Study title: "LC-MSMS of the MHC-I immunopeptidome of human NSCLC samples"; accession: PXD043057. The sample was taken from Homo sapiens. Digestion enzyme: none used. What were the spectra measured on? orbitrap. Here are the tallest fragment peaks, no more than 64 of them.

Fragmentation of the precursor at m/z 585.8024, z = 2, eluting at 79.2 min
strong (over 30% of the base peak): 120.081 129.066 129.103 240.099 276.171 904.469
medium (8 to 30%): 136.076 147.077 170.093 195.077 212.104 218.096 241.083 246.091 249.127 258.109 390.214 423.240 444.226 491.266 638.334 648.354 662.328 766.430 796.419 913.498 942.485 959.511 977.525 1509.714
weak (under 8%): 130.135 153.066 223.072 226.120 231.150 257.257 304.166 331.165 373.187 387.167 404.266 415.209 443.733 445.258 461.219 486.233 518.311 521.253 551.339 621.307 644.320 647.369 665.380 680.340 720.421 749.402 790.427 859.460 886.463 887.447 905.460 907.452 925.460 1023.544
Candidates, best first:
- EQFKFKNMV 0.99
Formula: C54H83N13O14S
Theoretical neutral mass: 1169.5903 Da
Error: -0.1 ppm
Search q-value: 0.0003
Protein match: PSME3-interacting protein (PSME3IP1, Q9GZU8)
Protein positions: 71-79
Observed mass: 1169.590 Da
Peak labels: 120.08 is F immonium; 240.10 is b2-H2O; 241.08 is b2-NH3; 249.13 is y2; 258.11 is b2; 387.17 is b3-H2O; 390.21 is int(FKN); 404.27 is int(KFK); 423.24 is int(FKF); 491.27 is y4; 518.31 is int(KFKN); 521.25 is int(FKNM); 551.34 is int(FKFK); 621.31 is y5-NH3; 638.33 is y5; 662.33 is b5-H2O; 680.34 is b5; 749.40 is y6-NH3; 766.43 is y6; 790.43 is b6-H2O; 904.47 is b7-H2O; 905.46 is b7-NH3; 913.50 is y7